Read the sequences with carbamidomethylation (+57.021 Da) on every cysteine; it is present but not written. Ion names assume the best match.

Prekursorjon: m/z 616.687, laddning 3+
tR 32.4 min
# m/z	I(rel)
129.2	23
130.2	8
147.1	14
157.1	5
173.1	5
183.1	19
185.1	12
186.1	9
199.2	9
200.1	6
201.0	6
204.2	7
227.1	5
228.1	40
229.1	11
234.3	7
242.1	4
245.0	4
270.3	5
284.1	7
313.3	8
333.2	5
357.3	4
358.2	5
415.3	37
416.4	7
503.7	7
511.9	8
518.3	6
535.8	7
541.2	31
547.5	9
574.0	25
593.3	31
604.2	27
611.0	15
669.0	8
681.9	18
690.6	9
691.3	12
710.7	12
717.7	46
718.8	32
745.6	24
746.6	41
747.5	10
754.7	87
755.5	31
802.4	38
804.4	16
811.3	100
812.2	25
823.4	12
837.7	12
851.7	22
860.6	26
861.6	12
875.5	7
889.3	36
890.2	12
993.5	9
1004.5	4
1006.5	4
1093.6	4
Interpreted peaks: b2 or y1-18 129.2, y1 147.1, y2 204.2, b3 228.1, y4 358.2, y5 415.3, y5 isotope 416.4, y16^3+ 541.2, y17^3+ 574.0, y18^3+ 593.3, b14^2+ 717.7, y15^2+ 754.7, y16^2+ 811.3, b17^2+ 823.4, b18^2+ or y17-18^2+ 851.7, y17^2+ 860.6, y18^2+ 889.3
Best candidate: AGVIATSLRPRPVDGPGGK (prob. 99%)
Calculated monoisotopic mass: 1847.0377 Da
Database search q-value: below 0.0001
From protein: Quinone oxidoreductase (MSMEG_6362, A0R5Y8)
Position in protein: 252-270
Organism: Mycolicibacterium smegmatis
Measured neutral mass: 1847.039 Da
Order not fixed by the main ion series: A5-D14, P16-G17

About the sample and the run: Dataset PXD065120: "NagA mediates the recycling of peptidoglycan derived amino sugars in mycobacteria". Taxon: Mycolicibacterium smegmatis. Experimental condition: material: whole cells; medium: Middlebrook 7H9; time: mid-exponential phase (OD600 0.8); genotype: nagA deletion mutant. The digest was prepared with trypsin. The instrument used was Orbitrap Fusion. Fragments were measured at unit resolution, so match them within 0.5 m/z.